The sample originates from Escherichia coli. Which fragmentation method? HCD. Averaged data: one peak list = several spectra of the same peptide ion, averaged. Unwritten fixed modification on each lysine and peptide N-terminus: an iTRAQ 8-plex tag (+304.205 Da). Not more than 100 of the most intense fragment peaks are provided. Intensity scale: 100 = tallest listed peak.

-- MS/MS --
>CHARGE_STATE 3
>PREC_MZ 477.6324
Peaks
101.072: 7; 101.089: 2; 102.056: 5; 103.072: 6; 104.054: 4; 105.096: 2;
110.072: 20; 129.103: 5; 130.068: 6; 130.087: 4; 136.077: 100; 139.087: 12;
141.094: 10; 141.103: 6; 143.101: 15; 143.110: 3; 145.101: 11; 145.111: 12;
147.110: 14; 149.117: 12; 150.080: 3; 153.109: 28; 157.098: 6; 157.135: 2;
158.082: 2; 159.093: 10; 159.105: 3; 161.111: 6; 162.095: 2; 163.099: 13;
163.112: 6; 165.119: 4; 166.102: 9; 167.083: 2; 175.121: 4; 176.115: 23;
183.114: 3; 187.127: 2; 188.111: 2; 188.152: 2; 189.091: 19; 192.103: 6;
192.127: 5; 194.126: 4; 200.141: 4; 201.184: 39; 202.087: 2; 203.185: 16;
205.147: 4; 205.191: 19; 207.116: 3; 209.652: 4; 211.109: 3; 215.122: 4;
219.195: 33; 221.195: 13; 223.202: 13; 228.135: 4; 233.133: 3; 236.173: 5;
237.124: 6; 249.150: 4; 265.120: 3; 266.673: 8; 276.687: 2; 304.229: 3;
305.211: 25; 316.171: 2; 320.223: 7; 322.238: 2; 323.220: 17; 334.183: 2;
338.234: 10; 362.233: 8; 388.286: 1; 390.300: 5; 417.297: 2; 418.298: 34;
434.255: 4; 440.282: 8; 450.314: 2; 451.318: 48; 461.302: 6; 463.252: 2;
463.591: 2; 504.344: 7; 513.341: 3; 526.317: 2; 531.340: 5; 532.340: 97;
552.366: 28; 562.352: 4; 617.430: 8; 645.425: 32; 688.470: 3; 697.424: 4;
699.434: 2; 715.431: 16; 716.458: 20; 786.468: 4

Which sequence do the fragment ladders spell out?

Precursor m/z = 477.6324, charge = 3+, neutral mass = 1429.875 Da.

Take water plus a proton (19.018) as the start and read the y series from the C-terminus:
y1 451.318: +432.300 = K(+304.21)
y2 552.366: +101.048 = T
y3 715.431: +163.065 = Y
y4 786.468: +71.037 = A
The whole peptide (MH+) lies 644.41 above the last y ion, matching a stretch that the mass alone does not identify

b ions: N-terminus first, starting mass one proton (1.007):
b1 418.298: +417.291 = L/I with the terminal +304.21
b2 532.340: +114.042 = N
b3 645.425: +113.085 = L/I
b4 716.458: +71.033 = A
Beyond the last b ion, up to the whole peptide (MH+, less water): 696.41 = a stretch that the mass alone does not identify

Answer: the peptide is INLAYTK, with calculated mass 1429.875 Da. The steps do not tell L from I, so the letters chosen there are not shown by the ladders.

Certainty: firm
Peaks accounted for: 451.318 [y1 +K]; 552.366 [y2 +T]; 276.687 [y2++]; 715.431 [y3 +Y]; 786.468 [y4 +A]; 418.298 [b1 +I]; 532.340 [b2 +N]; 645.425 [b3 +L]; 716.458 [b4 +A]; 697.424 [y3-H2O]; 699.434 [b4-NH3]; 390.300 [a1]; 504.344 [a2]; 617.430 [a3]; 688.470 [a4]; 136.077 [imm Y]; 305.211 [tag ion]